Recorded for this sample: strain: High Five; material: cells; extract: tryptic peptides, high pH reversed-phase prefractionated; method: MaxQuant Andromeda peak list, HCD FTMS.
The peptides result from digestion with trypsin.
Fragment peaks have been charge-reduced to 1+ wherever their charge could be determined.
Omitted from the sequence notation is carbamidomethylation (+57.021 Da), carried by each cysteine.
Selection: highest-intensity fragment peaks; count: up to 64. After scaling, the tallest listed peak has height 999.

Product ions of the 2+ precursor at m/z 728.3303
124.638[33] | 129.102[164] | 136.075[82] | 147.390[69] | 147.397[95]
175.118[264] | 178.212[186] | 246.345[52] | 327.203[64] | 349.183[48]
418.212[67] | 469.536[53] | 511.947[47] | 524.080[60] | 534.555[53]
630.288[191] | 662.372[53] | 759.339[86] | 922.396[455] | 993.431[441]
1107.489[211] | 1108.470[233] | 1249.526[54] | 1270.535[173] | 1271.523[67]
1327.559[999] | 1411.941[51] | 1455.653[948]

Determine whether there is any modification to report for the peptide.
Nope.

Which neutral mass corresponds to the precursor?
1454.646 Da = 2 × (m/z − 1.00728).

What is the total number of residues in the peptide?
Its length is 11 residues.

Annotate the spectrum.
175.12,y1
630.29,y4
759.34,y5
922.40,y6
993.43,y7
1107.49,y8
1270.54,y9
1327.56,y10
349.18,b3
1455.65,parent
136.08,imm(Y)

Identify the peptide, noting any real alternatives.
KGYNAYEYYER (confidence 99%)

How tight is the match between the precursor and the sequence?
Calculated m/z 728.3306 implies an error of -0.4 ppm.

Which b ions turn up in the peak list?
b3.

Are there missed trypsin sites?
The count is 1, after K1.

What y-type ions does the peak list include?
y1, y4, y5, y6, y7, y8, y9 and y10.